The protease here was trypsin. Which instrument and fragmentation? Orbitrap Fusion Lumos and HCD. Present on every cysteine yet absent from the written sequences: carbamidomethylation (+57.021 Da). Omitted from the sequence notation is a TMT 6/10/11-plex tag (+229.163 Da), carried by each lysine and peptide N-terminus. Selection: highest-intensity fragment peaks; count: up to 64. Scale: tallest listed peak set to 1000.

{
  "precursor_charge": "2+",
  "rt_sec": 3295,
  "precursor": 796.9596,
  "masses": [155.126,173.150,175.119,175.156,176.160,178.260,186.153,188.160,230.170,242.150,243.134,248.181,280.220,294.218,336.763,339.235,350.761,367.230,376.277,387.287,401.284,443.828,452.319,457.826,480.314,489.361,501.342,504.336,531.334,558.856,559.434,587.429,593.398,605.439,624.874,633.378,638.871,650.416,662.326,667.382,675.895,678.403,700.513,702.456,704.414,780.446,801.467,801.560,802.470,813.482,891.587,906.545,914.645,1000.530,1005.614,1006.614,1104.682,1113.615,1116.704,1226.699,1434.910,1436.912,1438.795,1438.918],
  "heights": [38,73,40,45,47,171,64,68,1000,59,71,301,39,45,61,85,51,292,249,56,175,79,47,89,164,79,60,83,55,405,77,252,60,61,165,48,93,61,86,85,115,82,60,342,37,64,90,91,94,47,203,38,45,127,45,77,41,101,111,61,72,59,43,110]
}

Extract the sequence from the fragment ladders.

Precursor m/z = 796.9596, charge = 2+, neutral mass = 1591.905 Da.

For the y series, read from the C-terminus and start from water plus a proton (19.018):
y1 376.277: +357.259 = K(+229.16)
y2 504.336: +128.059 = Q
y3 633.378: +129.042 = E
y4 780.446: +147.068 = F
y6 1000.530: +220.084 = maybe G + Y; order not shown
y7 1113.615: +113.085 = L/I
y8 1226.699: +113.084 = L/I
Last y ion to whole peptide (MH+): 366.21 = H with the terminal +229.16

With a proton (1.007) as the starting point, the b ladder from the N-terminus reads:
b1 367.230: +366.223 = H with the terminal +229.16
b2 480.314: +113.084 = L/I
b3 593.398: +113.084 = L/I
b4 650.416: +57.018 = G
b5 813.482: +163.066 = Y

This spectrum was matched to HIIGYFEQK, which has a computed mass of 1591.913 Da. The ladders do not distinguish L from I.

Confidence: very likely, 90%
Fragment ions: 230.170 -> cleaved tag; 339.235 -> a1; 367.230 -> b1; 376.277 -> y1; 452.319 -> a2; 480.314 -> b2; 504.336 -> y2; 593.398 -> b3; 633.378 -> y3; 650.416 -> b4; 780.446 -> y4; 813.482 -> b5; 1000.530 -> y6; 1113.615 -> y7; 1226.699 -> y8